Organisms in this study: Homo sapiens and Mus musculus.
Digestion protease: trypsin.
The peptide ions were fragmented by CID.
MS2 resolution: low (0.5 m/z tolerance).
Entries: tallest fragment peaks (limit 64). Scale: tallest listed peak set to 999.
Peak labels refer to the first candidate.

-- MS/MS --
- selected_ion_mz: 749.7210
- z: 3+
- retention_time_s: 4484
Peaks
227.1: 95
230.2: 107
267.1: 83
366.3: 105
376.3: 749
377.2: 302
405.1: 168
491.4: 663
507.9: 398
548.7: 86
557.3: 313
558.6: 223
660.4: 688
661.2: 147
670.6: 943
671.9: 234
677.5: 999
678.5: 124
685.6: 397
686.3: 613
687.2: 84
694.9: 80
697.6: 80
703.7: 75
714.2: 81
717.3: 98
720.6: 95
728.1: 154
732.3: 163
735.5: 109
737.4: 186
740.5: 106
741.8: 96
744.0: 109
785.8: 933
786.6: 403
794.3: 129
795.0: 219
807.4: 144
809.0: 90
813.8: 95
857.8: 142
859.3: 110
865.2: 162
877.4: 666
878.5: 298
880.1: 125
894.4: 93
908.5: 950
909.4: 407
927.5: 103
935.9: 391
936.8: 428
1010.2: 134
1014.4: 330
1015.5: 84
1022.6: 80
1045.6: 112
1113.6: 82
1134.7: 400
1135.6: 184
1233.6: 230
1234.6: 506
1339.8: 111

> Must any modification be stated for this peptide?
Yes, report a TMT 6/10/11-plex tag on the N-terminus and a TMT 6/10/11-plex tag on K15.

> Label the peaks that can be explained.
677.5 y3+; 908.5 b6+; 670.6 y9++; 785.8 b12++; 376.3 y1+; 660.4 b4+; 877.4 y5+; 491.4 y2+; 686.3 b10++; 936.8 b14++; 909.4 b6+ M+1; 1134.7 b8+; 507.9 y6++; 935.9 y14++; 1014.4 y6+; 557.3 y7++; 878.5 y5+ M+1; 1233.6 b9+; 1135.6 b8+ M+1; 661.2 b4+ M+1; 807.4 b5+; 794.3 y11++; 678.5 y3+ M+1; 1339.8 y9+; 744.0 p-H2O+++; 1015.5 y6+ M+1; 1113.6 y7+

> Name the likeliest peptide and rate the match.
(tmt)-FPADFTPEVHEAWDK(tmt)
Estimated probability: 0.99

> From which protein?
Hemoglobin subunit zeta (Hbz, P06467, Mus musculus), residues 114 to 128; the same sequence is also encoded elsewhere (other genes: 2).